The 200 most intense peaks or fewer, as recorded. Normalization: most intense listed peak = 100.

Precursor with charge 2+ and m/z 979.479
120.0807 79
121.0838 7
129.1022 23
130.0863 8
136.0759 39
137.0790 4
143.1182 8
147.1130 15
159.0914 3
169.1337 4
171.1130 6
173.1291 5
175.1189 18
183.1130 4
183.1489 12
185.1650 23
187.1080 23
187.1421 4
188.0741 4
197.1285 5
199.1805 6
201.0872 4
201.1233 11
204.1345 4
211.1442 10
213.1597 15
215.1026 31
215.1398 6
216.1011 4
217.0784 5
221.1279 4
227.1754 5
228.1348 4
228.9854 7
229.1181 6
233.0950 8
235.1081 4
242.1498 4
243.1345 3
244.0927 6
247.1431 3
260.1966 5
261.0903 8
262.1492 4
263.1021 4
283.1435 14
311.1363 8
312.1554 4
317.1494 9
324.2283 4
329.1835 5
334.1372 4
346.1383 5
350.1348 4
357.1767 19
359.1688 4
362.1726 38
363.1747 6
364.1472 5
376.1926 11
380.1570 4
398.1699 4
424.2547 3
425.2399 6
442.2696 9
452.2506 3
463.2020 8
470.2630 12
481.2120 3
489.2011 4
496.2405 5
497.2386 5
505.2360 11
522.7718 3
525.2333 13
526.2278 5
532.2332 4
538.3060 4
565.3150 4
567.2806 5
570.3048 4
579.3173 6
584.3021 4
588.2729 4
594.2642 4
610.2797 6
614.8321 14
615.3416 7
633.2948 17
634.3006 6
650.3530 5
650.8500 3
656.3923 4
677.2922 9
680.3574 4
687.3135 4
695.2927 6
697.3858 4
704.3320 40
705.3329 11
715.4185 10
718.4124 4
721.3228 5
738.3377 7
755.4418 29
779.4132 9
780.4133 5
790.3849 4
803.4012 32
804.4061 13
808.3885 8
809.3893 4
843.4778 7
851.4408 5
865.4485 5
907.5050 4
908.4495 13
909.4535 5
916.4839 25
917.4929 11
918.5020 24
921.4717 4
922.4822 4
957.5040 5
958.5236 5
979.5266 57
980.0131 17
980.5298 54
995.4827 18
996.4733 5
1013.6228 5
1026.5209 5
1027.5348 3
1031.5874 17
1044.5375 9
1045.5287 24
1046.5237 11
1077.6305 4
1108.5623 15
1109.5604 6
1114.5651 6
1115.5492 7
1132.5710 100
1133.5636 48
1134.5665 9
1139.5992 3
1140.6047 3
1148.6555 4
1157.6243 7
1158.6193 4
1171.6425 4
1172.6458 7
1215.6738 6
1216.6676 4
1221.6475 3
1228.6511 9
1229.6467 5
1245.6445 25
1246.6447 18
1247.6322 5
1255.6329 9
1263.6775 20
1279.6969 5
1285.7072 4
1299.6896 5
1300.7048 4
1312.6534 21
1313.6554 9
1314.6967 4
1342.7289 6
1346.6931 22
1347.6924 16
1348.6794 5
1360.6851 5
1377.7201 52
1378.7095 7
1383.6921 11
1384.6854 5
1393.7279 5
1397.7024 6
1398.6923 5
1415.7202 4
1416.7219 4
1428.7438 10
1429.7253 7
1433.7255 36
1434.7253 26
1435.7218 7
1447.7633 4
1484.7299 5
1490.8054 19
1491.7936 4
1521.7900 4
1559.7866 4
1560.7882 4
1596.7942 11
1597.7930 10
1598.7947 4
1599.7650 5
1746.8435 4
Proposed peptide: DVFYSTISEIVAQENSR
ID confidence: 0.99
PTMs: none
Molecular formula: C85H132N22O31
Monoisotopic mass: 1956.9429 Da
Cleavages seen: 14 of 16
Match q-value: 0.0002
Ion assignments: immonium F 120.0807, y6 704.3320, immonium Y 136.0759, b3 362.1726, y13 1433.7255, y7 803.4012, b2 215.1026, y13 isotope 1434.7253, y8 916.4839, y11 1245.6445, y9 1045.5287, internal IV-28 185.1650, a2 187.1080, y12 1346.6931, y11 isotope 1246.6447, y1 175.1189, y5 633.2948, y12 isotope 1347.6924, internal IV 213.1597, internal FY-28 283.1435, b4 525.2333, y7 isotope 804.4061, y8 isotope 917.4929, internal IS 201.1233, y6 isotope 705.3329, y4 505.2360, y9 isotope 1046.5237, y14 1596.7942, y3 376.1926, y14 isotope 1597.7930, internal FY 311.1363, b7-18 808.3885, internal VA-28 143.1182, y13 2nd isotope 1435.7218, immonium F isotope 121.0838, b3 isotope 363.1747, internal EN 244.0927, internal TI 215.1398, internal VA 171.1130, y5 isotope 634.3006, internal TI-18 197.1285, internal IS-28 173.1291, a4 497.2386, internal TI-28 187.1421, b7-18 isotope 809.3893, y2 262.1492, y13-18 isotope 1416.7219, y3-17 359.1688, internal IS-18 183.1130, y13-18 1415.7202, internal FYS 398.1699, immonium Y isotope 137.0790, y14-17(2+) 790.3849, y14 2nd isotope 1598.7947, internal EI 243.1345, internal VF 247.1431

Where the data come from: Experimental condition: organism: Metallosphaera javensis and Candidatus Micrarchaeota ARM-1; material: whole cells; treatment: co-culture with symbiont ARM-1. Protease: trypsin. The peptide ions were fragmented by HCD; the mass spectrometer was Orbitrap Exploris 480.